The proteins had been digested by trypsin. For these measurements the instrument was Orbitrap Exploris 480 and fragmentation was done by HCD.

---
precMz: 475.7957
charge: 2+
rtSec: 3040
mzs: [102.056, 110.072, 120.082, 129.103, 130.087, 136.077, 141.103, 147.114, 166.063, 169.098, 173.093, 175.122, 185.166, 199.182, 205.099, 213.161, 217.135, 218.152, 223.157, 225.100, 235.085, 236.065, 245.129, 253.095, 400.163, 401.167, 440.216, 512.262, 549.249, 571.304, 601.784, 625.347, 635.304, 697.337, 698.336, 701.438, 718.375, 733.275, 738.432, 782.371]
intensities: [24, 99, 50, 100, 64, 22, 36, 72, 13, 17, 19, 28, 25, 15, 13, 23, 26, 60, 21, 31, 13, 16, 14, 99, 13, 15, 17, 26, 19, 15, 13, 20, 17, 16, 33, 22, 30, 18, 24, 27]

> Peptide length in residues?
Residues: 8.

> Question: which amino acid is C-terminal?
That is arginine (R).

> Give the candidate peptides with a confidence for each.
VLLIHAER
How sure: very high, 98%

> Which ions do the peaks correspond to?
Imm-E = 102.056 | Imm-H = 110.072 | y1 = 175.122 | a2 = 185.166 | b2 = 213.161 | y4 = 512.262 | y5 = 625.347 | y6 = 738.432

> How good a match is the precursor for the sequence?
Calc. m/z 475.7927, error +6.2 ppm.